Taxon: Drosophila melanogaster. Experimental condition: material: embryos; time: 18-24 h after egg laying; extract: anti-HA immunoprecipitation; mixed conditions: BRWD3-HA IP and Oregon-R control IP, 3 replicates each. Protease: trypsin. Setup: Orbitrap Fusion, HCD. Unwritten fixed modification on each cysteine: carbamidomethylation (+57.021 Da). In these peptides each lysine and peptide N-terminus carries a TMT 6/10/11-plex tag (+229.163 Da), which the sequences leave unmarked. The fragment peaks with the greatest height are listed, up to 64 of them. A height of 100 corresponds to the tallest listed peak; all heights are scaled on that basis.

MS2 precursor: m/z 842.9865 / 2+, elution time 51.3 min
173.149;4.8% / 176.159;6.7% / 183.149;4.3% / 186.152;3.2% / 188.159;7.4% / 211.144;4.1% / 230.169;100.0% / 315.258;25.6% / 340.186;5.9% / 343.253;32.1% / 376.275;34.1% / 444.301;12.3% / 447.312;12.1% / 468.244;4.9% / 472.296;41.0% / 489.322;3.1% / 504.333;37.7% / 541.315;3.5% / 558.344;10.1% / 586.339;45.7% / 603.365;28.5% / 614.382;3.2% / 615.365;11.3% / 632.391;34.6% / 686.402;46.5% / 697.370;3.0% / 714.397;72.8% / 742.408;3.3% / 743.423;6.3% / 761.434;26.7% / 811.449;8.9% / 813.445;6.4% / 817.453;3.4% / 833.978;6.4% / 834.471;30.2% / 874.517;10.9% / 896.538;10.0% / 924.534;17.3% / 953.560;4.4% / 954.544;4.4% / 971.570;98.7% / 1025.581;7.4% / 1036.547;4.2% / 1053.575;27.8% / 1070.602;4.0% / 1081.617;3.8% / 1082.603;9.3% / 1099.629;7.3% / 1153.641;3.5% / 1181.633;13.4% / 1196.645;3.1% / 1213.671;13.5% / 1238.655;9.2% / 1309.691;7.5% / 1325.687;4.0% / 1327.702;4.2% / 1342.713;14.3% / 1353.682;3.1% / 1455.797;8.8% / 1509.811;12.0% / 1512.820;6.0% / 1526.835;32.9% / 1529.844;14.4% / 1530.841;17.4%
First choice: LENQPLEQGAK (firm)
Theoretical neutral mass: 1683.9561 Da
Mass error: +1.4 ppm
Intensity explained: 84%
Bond coverage: 10 of 10
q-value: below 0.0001
Precursor neutral mass: 1683.958 Da
Peak identities: 230.169 whole tag, 971.570 y7, 714.397 b4, 686.402 a4, 586.339 b3, 472.296 b2, 504.333 y3, 632.391 y4, 376.275 y1, 343.253 b1, 834.471 precursor-NH3²⁺, 1053.575 b7, 761.434 y5, 315.258 a1, 924.534 b6, 1342.713 y10, 1213.671 y9, 1181.633 b8, 444.301 a2, 447.312 y2, 615.365 y4-NH3, 874.517 y6, 558.344 a3, 896.538 a6, 1082.603 y8-NH3, 1238.655 b9, 811.449 b5, 1309.691 b10, 1025.581 a7, 1099.629 y8, 833.978 precursor-H2O²⁺, 743.423 y5-H2O, 340.186 PLE internal, 468.244 QPLE internal, 954.544 y7-NH3, 953.560 y7-H2O, 183.149 PL-CO internal, 1036.547 b7-NH3, 211.144 PL internal, 1325.687 y10-NH3, 1081.617 y8-H2O, 541.315 y8-H2O²⁺, 1153.641 a8, 614.382 y4-H2O, 1196.645 y9-NH3, 697.370 b4-NH3